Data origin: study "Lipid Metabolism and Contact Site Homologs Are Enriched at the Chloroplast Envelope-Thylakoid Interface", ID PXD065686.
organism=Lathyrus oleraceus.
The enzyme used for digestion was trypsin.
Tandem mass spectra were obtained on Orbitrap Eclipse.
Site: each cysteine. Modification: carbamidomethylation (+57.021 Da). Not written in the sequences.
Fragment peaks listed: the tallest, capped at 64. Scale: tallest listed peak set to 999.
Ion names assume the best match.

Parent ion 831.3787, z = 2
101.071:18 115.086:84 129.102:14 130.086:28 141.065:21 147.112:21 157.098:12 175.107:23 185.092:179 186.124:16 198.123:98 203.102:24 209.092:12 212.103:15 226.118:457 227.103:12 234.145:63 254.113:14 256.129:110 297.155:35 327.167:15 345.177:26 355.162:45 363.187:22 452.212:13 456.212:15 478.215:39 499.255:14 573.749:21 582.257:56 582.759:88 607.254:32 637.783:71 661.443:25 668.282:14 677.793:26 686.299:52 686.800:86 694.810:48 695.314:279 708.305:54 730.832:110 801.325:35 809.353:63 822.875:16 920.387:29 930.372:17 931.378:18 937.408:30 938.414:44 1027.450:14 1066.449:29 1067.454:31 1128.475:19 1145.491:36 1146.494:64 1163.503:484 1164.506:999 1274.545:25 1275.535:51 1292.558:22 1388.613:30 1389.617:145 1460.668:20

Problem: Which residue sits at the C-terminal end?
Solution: It is lysine (K).

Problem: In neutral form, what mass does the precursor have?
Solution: 1660.743 Da, where the mass equals 2 times (m/z − 1.00728).

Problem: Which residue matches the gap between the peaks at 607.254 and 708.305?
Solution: The separation is 101.051, consistent with threonine (T) at residue mass 101.048.

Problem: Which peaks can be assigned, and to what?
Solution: 101.071 imm(Q); 129.102 y1-H2O; 130.086 y1-NH3; 147.112 y1; 175.107 a2; 185.092 b2-H2O; 203.102 b2; 234.145 y2; 256.129 b3-H2O; 297.155 int(APQ); 345.177 y3-H2O; 355.162 int(QPE); 363.187 y3; 452.212 int(PQPE); 478.215 y4; 499.255 b5; 573.749 y10-NH3 2+; 582.257 y10 2+; 607.254 y5; 686.299 y12-NH3 2+; 686.800 y12-NH3 2+ isotope; 694.810 y12 2+; 708.305 y6; 809.353 y7; 822.875 precursor-NH3 2+; 920.387 y8-NH3; 937.408 y8; 1066.449 y9; 1067.454 y9 isotope; 1145.491 y10-H2O; 1163.503 y10; 1274.545 y11-NH3; 1388.613 y12

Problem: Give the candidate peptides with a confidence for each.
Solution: TTAPQPEQTTEDESK
Posterior probability: 99%